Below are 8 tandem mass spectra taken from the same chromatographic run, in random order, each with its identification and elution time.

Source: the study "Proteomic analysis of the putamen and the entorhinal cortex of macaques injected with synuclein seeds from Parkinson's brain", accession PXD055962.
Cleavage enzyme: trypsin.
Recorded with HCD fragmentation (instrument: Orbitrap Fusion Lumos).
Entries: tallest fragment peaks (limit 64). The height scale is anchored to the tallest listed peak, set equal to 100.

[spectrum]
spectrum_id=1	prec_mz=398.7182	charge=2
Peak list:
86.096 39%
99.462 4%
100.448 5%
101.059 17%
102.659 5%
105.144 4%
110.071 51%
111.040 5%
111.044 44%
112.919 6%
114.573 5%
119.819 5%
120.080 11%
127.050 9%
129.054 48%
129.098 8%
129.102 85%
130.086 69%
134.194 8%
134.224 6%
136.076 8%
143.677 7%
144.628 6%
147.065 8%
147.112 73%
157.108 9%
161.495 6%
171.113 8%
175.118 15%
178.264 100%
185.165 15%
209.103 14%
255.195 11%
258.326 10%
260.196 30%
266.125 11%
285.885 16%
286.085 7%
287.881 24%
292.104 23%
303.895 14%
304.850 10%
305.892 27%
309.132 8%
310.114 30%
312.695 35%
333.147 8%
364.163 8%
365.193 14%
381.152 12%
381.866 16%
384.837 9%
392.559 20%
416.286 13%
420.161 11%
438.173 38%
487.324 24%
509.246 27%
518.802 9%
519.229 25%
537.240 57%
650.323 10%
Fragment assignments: {"129.102": "y1-H2O", "147.112": "y1", "130.086": "y1-NH3", "537.240": "b6", "110.071": "imm(H)", "86.096": "imm(L/I)", "438.173": "b5", "312.695": "y6^2", "260.196": "y2", "310.114": "b3", "509.246": "a6", "519.229": "b6-H2O", "487.324": "y5", "292.104": "b3-H2O", "365.193": "internal HAGV", "209.103": "internal HA", "416.286": "y4", "381.152": "b4", "266.125": "internal HAG", "420.161": "b5-H2O", "650.323": "b7"}
Assignment: GDHAGVLK
Assignment confidence: 0.99
RT: 16.2 min

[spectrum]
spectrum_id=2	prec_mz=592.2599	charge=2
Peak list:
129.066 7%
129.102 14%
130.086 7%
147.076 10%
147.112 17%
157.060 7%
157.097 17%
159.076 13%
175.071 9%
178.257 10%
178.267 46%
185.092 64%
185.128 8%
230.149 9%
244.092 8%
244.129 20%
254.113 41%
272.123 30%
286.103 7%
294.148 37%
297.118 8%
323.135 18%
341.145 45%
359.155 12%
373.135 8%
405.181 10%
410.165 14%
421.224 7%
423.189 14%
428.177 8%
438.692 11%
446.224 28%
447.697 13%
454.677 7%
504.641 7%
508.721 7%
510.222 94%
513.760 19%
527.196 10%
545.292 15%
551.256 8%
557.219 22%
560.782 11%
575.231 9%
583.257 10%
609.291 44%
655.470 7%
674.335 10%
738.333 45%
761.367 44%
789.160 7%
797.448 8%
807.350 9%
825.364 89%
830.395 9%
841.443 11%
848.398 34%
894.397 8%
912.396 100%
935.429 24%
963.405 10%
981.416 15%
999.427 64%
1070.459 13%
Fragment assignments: {"912.396": "y8", "510.222": "y4", "825.364": "y7", "999.427": "y9", "185.092": "b2", "341.145": "b4-H2O", "738.333": "y6", "609.291": "y5", "761.367": "y7-CH4SO", "254.113": "b3-H2O", "294.148": "y2", "848.398": "y8-CH4SO", "272.123": "b3", "446.224": "y4-CH4SO", "935.429": "y9-CH4SO", "557.219": "b6-H2O", "244.129": "a3", "157.097": "a2", "147.112": "y1", "545.292": "y5-CH4SO", "981.416": "y9-H2O", "129.102": "y1-H2O", "423.189": "y3", "447.697": "y8-H2O^2", "159.076": "internal AS", "1070.459": "y10", "359.155": "b4", "674.335": "y6-CH4SO", "405.181": "y3-H2O", "147.076": "internal SS-CO", "583.257": "precursor-H2O^2", "807.350": "y7-H2O", "230.149": "y2-CH4SO", "575.231": "b6", "175.071": "internal SS", "428.177": "b5-H2O", "157.060": "internal SS-H2O", "130.086": "y1-NH3"}
Assignment: [+42.0106]-AASSSEVSEM[+15.9949]K
Assignment confidence: 0.99
RT: 25.7 min

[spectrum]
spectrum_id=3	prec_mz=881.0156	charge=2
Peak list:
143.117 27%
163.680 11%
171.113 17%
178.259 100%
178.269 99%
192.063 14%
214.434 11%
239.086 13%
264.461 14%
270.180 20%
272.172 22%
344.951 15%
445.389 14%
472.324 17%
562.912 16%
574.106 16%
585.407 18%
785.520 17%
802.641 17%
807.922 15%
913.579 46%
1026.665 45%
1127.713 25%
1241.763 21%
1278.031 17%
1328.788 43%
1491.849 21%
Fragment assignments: {"913.579": "y8", "1026.665": "y9", "1328.788": "y12", "143.117": "a2", "1127.713": "y10", "1491.849": "y13", "1241.763": "y11", "270.180": "b3", "585.407": "y5", "171.113": "b2", "472.324": "y4", "785.520": "y7"}
Assignment: AVVYSNTIQSIIAIIR
Assignment confidence: 0.99
RT: 86.4 min

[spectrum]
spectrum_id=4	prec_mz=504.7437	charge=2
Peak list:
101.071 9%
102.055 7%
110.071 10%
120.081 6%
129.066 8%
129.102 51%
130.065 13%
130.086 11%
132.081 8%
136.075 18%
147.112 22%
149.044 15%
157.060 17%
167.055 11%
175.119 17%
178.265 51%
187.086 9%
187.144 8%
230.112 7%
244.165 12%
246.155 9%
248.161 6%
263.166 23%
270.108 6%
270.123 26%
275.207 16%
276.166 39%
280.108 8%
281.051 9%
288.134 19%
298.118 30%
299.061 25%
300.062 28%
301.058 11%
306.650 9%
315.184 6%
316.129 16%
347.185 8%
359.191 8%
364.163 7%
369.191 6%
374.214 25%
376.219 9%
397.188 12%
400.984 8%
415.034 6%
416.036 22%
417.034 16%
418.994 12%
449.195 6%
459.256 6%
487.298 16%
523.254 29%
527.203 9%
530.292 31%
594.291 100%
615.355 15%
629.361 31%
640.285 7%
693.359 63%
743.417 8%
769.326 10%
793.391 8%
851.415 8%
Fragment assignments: {"594.291": "y5", "693.359": "y6", "129.102": "y1-H2O", "629.361": "y6-CH4SO", "530.292": "y5-CH4SO", "298.118": "b2-H2O", "523.254": "y4", "147.112": "y1", "288.134": "a2", "316.129": "b2", "397.188": "b3-H2O", "130.086": "y1-NH3", "376.219": "y3", "101.071": "imm(Q)", "347.185": "y6^2", "359.191": "y3-NH3", "102.055": "a1", "315.184": "y6-CH4SO^2", "248.161": "y2", "459.256": "y4-CH4SO"}
Assignment: EWVAM[+15.9949]QTK
Assignment confidence: 0.99
RT: 25.5 min

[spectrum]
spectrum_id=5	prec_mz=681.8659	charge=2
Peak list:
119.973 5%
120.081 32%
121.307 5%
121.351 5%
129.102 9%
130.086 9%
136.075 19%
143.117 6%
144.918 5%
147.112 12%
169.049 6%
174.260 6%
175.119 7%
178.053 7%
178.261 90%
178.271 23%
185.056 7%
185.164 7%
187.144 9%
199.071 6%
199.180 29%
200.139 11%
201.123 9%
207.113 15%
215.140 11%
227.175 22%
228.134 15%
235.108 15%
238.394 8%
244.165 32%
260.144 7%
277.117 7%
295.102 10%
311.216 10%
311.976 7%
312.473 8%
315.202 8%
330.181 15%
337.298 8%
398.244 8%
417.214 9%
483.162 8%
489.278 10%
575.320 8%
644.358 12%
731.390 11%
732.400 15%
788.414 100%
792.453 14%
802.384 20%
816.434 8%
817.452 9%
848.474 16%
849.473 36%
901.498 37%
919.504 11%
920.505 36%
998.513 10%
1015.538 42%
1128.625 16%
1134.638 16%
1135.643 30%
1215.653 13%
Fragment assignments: {"788.414": "y8", "1015.538": "y10", "901.498": "y9", "120.081": "imm(F)", "244.165": "y2", "1128.625": "y11", "207.113": "a2", "330.181": "b3-H2O", "235.108": "b2", "1215.653": "y12", "644.358": "y6", "147.112": "y1", "731.390": "y7", "998.513": "y10-NH3", "130.086": "y1-NH3", "129.102": "y1-H2O", "575.320": "b5", "315.202": "y3"}
Assignment: FSLNLGSITDAPK
Assignment confidence: 0.99
RT: 64.3 min

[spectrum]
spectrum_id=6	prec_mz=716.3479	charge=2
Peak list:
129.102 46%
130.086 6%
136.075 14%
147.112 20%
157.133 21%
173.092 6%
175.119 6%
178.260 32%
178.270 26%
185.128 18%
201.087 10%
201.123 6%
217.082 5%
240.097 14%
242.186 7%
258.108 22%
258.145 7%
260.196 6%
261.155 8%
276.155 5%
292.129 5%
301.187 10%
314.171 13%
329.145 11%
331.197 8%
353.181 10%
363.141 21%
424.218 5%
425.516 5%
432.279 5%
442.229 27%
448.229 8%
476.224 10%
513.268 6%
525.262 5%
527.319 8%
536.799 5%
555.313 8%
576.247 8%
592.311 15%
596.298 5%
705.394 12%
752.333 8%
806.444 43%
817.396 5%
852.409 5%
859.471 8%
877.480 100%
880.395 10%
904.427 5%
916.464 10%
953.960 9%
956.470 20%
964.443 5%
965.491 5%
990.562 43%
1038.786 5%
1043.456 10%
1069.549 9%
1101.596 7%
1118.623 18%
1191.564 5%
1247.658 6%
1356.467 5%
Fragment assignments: {"129.102": "y1-H2O", "363.141": "b3", "956.470": "y7", "147.112": "y1", "136.075": "imm(Y)", "476.224": "b4", "880.395": "b7", "1043.456": "b8", "1069.549": "y8", "752.333": "b6", "448.229": "a4", "258.145": "y2-H2O", "130.086": "y1-NH3", "276.155": "y2"}
Assignment: [-17.0265]-QNHLFEQYLEK
Assignment confidence: 0.99
Looks chimeric with: LAEQIATLC[+57.0215]ATLK (2+), giving b2 185.128, y2 260.196, b3 314.171, y4 432.279, b4 442.229, b5 555.313, y5 592.311, y6 705.394, y7 806.444, y8 877.480, y9 990.562, y10 1118.623, y11 1247.658
RT: 58.2 min

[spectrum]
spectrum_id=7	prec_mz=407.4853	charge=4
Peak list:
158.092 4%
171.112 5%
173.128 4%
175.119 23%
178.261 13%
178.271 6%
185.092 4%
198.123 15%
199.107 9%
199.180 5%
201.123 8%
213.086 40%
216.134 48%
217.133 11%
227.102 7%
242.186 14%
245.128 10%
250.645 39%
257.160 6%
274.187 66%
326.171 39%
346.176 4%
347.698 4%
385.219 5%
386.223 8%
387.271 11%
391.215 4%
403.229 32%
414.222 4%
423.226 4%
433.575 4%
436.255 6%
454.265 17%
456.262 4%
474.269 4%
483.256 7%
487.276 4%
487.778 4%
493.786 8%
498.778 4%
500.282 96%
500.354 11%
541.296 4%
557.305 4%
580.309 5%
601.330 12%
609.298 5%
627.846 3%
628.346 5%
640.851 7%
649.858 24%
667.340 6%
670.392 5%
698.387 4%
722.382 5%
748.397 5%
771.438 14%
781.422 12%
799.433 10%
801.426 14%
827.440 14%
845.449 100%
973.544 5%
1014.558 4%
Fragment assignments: {"845.449": "y7", "500.282": "y4", "274.187": "y2", "216.134": "internal SK", "213.086": "internal PD", "250.645": "y4^2", "326.171": "internal PDL", "403.229": "y3", "649.858": "y11^2", "175.119": "y1", "454.265": "internal KPDL", "198.123": "internal SK-H2O", "242.186": "internal LK", "827.440": "y7-H2O", "601.330": "y5", "217.133": "internal PF-CO", "245.128": "internal PF", "199.107": "internal TP", "201.123": "b2", "227.102": "internal PE", "640.851": "y11-H2O^2", "483.256": "y4-NH3", "257.160": "y2-NH3", "171.112": "internal TP-CO", "748.397": "y6", "385.219": "y3-H2O", "973.544": "y8", "158.092": "y1-NH3", "698.387": "internal PDLKPF", "487.778": "y8^2 M+1", "414.222": "y7-H2O^2", "185.092": "internal PD-CO", "541.296": "b5", "173.128": "a2", "487.276": "y8^2", "346.176": "internal PFT", "474.269": "internal KPFT", "423.226": "y7^2", "433.575": "y11^3"}
Assignment: ISKPDLKPFTPEVR
Assignment confidence: 0.99
Looks chimeric with: HKDIDILIVR (3+), giving y3 387.271, y4 500.354, b5 609.298, b6 722.382
RT: 40.6 min

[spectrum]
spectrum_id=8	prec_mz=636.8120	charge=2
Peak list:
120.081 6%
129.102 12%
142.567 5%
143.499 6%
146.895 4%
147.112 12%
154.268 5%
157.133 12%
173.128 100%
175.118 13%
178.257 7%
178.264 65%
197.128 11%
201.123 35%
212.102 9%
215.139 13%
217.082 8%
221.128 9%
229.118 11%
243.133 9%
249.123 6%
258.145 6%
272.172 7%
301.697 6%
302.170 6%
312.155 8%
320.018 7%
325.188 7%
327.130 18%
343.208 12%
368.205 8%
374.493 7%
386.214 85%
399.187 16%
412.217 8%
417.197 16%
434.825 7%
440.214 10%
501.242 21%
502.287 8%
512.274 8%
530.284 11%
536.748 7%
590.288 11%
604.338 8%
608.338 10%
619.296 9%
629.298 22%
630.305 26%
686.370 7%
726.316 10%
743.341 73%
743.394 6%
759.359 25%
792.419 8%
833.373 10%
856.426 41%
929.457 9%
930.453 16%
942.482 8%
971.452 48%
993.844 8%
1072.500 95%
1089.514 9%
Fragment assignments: {"173.128": "a2", "1072.500": "y9", "386.214": "y3", "743.341": "y6", "971.452": "y8", "856.426": "y7", "201.123": "b2", "629.298": "y5", "501.242": "y4", "327.130": "internal DPN", "417.197": "b4", "399.187": "b4-H2O", "215.139": "internal LT", "175.118": "y1", "197.128": "internal LT-H2O", "530.284": "b5", "229.118": "internal DL", "726.316": "y6-NH3", "212.102": "internal PN", "368.205": "y3-H2O", "217.082": "internal TD", "502.287": "a5", "512.274": "b5-H2O", "536.748": "y9^2", "302.170": "b3"}
Assignment: SLTDLNQDPNR
Assignment confidence: 0.99
RT: 33.9 min